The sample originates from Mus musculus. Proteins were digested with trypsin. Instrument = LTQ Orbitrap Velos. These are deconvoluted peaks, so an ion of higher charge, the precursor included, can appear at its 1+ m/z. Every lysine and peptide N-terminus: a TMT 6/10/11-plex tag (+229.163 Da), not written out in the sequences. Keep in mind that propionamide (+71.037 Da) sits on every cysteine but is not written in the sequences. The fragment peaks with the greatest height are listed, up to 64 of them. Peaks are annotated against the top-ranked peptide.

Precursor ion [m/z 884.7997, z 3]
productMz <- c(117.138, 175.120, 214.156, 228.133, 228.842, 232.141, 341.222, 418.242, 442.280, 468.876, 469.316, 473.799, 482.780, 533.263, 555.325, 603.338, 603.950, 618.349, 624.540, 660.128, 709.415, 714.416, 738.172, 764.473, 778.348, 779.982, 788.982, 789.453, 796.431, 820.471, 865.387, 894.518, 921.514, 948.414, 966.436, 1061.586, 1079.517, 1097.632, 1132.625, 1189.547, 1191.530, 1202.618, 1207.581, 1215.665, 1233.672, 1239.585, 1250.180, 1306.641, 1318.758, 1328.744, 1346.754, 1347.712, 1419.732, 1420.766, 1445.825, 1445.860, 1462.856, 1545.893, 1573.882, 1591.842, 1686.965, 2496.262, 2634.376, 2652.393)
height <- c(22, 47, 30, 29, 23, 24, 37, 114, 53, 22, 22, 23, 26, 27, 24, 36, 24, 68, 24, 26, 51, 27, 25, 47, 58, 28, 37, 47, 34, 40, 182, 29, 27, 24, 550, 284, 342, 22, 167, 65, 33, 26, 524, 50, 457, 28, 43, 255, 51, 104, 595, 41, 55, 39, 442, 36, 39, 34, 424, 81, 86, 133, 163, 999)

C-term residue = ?
Arginine, symbol R.

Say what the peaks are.
y1 +R	175.120
y2 +G	232.141
y4 +SV	418.242
y7 +NMD	778.348
y8 +S	865.387
y9 +T	966.436
y10 +I	1079.517
y11 +Q	1207.581
y12 +V	1306.641
y13 +L	1419.732
b5	1061.586
b6 +A	1132.625
b7 +T	1233.672
b8 +L	1346.754
b9 +V	1445.825
b10 +Q	1573.882
b11 +I	1686.965
b12^2 +T	894.518
y9-H2O	948.414
b7-H2O	1215.665
b8-H2O	1328.744
b9-H2O^2	714.416
b18-NH3^2	1202.618
a8	1318.758
a10	1545.893
parent	2652.393
int(VQ)	228.133
int(LVQ)	341.222

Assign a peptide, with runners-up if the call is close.
KACNDATLVQITSNMDSVGR (confidence 0.99)

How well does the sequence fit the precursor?
Error -0.1 ppm vs. calculated m/z 884.7998.

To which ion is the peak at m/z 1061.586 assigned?
The ion observed at m/z 1061.586 is b5. It represents the first 5 residues (KACND), charge 1+.

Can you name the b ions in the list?
b5, b6, b7, b8, b9, b10, b11 and b12.